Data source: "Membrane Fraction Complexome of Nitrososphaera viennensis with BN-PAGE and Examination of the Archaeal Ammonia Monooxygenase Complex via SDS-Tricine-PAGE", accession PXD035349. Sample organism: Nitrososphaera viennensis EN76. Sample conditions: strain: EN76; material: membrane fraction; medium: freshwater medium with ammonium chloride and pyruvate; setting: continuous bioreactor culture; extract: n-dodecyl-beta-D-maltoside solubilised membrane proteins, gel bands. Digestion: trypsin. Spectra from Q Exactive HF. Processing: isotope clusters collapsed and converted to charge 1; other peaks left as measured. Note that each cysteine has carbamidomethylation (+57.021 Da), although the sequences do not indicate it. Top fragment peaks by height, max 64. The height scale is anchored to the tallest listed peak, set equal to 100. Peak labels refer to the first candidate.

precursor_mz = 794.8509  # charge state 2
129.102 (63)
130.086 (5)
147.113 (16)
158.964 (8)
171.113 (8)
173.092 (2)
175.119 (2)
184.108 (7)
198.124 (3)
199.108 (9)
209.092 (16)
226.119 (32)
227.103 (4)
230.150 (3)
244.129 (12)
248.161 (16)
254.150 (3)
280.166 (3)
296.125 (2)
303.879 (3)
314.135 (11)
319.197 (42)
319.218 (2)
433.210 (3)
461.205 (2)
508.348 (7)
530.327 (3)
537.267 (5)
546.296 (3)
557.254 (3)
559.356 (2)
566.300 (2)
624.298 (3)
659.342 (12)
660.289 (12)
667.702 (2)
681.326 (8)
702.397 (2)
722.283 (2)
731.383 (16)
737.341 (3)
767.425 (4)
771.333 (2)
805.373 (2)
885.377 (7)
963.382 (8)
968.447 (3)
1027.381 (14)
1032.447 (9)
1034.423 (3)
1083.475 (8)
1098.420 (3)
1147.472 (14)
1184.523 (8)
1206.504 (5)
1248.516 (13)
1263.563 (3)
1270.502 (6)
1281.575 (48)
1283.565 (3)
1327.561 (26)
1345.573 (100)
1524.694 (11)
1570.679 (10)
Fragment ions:
1345.573,y11
129.102,y1-H2O
1281.575,y11-CH4SO
319.197,y3
226.119,b2-H2O
1327.561,y11-H2O
248.161,y2
147.113,y1
1147.472,y9
1248.516,y10
244.129,b2
314.135,int PTD
1032.447,y8
199.108,int PT
1083.475,y9-CH4SO
171.113,int PT-CO
1184.523,y10-CH4SO
885.377,y7
1270.502,b10
130.086,y1-NH3
537.267,y4
1206.504,b10-CH4SO
227.103,b2-NH3
968.447,y8-CH4SO
737.341,y12++
1034.423,b9-H2O
624.298,y5
230.150,y2-H2O
557.254,b5
771.333,y6
296.125,int PTD-H2O
173.092,int AT
722.283,int PTDFNM(ox)
461.205,int PTDF
Best candidate: DKPTDFNM(ox)SW(diox)ATK (90%)
Modified residues: oxidation on M8 and dioxidation on W10; Calculated mass: 1587.6875 Da; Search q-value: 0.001; Protein's organism: Nitrososphaera viennensis; Order not shown by the fragments: none